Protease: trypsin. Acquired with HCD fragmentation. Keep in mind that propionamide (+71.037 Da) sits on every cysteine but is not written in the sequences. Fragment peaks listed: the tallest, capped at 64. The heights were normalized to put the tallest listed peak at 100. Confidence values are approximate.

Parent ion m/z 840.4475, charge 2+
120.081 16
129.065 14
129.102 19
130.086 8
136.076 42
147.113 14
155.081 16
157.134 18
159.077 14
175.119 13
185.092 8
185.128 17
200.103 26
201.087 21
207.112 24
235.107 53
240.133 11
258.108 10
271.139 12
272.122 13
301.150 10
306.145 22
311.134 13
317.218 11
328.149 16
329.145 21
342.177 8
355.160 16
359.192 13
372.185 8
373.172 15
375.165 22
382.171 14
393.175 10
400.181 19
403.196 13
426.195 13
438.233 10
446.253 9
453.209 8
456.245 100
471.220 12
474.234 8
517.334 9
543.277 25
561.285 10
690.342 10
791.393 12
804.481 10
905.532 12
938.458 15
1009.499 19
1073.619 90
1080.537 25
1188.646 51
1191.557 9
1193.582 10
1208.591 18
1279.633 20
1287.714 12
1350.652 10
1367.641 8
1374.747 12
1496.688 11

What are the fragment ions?
129.10 = y1-H2O; 130.09 = y1-NH3; 136.08 = imm(Y); 147.11 = y1; 207.11 = a2; 235.11 = b2; 306.15 = b3; 317.22 = y3; 373.17 = int(ASVD); 375.17 = b4-H2O; 393.18 = b4; 474.23 = b5-H2O; 517.33 = y5; 804.48 = y8; 905.53 = y9; 1073.62 = y11; 1188.65 = y12; 1287.71 = y13; 1374.75 = y14

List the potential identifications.
YAASVDPATSSLTVGLK
Estimated confidence: 0.99

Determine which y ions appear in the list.
y1, y3, y5, y8, y9, y11, y12, y13 and y14.

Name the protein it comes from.
Homoserine dehydrogenase (PANT1444_LOCUS19013, A0A7S0NDU2, Phaeocystis antarctica), residues 319 to 335.

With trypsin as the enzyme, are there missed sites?
Missed cleavages: none.